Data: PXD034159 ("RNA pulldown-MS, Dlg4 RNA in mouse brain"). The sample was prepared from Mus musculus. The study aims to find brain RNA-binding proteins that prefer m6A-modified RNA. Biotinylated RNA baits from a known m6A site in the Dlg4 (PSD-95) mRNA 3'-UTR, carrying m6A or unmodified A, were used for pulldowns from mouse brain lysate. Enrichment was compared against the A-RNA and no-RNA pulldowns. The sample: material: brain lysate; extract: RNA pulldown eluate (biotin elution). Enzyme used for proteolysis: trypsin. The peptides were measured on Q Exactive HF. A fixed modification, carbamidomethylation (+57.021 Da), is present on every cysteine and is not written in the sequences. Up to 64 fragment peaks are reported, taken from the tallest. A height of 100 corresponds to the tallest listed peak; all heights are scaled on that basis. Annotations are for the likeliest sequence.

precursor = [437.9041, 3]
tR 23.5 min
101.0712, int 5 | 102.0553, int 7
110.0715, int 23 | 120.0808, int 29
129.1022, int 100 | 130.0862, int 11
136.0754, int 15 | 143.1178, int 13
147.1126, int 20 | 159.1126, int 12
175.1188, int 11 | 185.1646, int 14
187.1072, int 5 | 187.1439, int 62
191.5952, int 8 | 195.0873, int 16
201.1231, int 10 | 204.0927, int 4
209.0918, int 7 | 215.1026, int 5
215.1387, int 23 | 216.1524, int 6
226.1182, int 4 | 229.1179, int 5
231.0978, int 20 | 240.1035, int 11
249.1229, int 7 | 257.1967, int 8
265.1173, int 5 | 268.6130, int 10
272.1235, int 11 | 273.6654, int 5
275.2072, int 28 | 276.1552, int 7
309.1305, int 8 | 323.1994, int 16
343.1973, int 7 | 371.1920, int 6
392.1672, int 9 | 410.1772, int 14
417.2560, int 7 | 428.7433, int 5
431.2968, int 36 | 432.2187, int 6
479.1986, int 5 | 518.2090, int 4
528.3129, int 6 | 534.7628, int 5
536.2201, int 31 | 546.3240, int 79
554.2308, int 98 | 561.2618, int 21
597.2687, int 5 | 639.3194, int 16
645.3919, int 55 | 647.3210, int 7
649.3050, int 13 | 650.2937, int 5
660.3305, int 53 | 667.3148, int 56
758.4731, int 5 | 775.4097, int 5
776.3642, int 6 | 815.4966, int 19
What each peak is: 110.0715 = imm H, 129.1022 = y1-H2O, 130.0862 = y1-NH3, 147.1126 = y1, 187.1072 = internal VD-CO, 195.0873 = b2, 215.1026 = internal VD, 216.1524 = y4++, 240.1035 = b5-H2O++, 257.1967 = y2-H2O, 268.6130 = b6-H2O++, 272.1235 = internal VDG, 273.6654 = y5++, 275.2072 = y2, 309.1305 = b3, 323.1994 = y6++, 371.1920 = internal VDGV, 392.1672 = b4-H2O, 410.1772 = b4, 431.2968 = y4, 479.1986 = b5-H2O, 528.3129 = y5-H2O, 536.2201 = b6-H2O, 546.3240 = y5, 554.2308 = b6, 639.3194 = a7, 645.3919 = y6, 649.3050 = b7-H2O, 650.2937 = b7-NH3, 667.3148 = b7, 758.4731 = y7, 815.4966 = y8
Interpretation: HGNTSGLVDGVKK
Probability correct: 0.99
Mods: none
Molecular formula: C55H94N18O19
Monoisotopic mass: 1310.6943 Da
Share of listed intensity explained: 65%
Bonds covered: 10 of 12
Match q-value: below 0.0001
Protein: DIS3-like exonuclease 2 (Dis3l2, Q8CI75)
Protein positions: 178-190
Residues whose order the peaks leave open: H1-G2, G10-V11